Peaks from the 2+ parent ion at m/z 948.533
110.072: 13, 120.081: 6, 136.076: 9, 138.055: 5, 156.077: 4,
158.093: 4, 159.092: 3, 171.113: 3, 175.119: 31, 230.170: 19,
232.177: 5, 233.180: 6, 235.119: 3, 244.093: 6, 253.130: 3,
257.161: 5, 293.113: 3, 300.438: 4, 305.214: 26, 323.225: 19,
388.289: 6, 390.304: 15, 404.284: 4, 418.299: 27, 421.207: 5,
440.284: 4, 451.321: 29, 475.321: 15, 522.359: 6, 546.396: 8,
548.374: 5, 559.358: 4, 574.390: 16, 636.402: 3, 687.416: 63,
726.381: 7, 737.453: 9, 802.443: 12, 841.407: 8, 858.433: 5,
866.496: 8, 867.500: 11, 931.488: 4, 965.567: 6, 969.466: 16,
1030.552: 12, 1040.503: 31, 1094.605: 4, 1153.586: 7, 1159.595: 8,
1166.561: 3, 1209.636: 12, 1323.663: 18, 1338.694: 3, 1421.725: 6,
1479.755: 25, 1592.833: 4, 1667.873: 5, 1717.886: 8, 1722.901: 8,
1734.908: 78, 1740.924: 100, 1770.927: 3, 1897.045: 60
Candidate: [TMTpro]-LGVYEVEDQITAVR (90%)
Calculated mass: 1895.0325 Da; Cleavages seen: 10 of 13; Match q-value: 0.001; From protein: Prolyl endopeptidase FAP (FAP, Q12884); Observed mass: 1895.051 Da; Residues the ladder does not order: I10-V13
Labelled peaks: 136.08 imm Y, 158.09 y1-NH3, 175.12 y1, 257.16 y2-NH3, 305.21 whole tag, 390.30 a1, 418.30 b1, 475.32 b2, 546.40 a3, 559.36 y5, 574.39 b3, 687.42 y6, 737.45 b4, 802.44 y7, 866.50 b5, 931.49 y8, 965.57 b6, 1030.55 y9, 1094.61 b7, 1159.60 y10, 1209.64 b8, 1421.73 y12

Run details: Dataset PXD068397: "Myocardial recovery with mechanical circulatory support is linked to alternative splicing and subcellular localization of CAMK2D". The sample material stems from Homo sapiens. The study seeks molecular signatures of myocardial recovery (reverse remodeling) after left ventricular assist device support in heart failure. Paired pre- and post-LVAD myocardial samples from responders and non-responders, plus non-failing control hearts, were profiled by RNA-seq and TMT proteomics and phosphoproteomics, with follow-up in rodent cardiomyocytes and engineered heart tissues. Proteins were digested with trypsin. The experiment used Q Exactive HF-X as its mass spectrometer. Fragment peaks have been charge-reduced to 1+ wherever their charge could be determined.